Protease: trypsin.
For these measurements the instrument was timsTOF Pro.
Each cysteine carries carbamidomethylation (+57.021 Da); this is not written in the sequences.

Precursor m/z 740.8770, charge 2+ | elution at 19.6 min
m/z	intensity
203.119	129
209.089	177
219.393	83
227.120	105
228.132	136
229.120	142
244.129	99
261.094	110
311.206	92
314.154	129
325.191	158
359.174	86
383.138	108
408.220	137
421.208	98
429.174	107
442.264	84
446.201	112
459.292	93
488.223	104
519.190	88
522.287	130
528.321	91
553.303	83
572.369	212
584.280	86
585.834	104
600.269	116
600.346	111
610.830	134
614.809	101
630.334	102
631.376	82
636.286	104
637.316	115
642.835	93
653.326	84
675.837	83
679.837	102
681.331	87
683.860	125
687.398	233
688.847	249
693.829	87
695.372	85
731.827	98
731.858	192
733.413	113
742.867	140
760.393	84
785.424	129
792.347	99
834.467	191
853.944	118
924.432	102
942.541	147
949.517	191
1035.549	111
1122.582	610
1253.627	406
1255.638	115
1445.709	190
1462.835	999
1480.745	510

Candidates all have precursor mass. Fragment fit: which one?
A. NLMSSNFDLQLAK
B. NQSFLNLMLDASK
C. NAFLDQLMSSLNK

Select A (NLMSSNFDLQLAK). Counting the matched b and y ions gives 11 for A, 1 for B and 1 for C.

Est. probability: 0.99
Peak annotations:
b2	228.13
b3	359.17
b4-NH3	429.17
y4-NH3	442.26
b4	446.20
y4	459.29
y5	572.37
y12++	683.86
y6	687.40
precursor-H2O++	731.86
y7	834.47
y9	1035.55
y10	1122.58
y11	1253.63
precursor	1480.75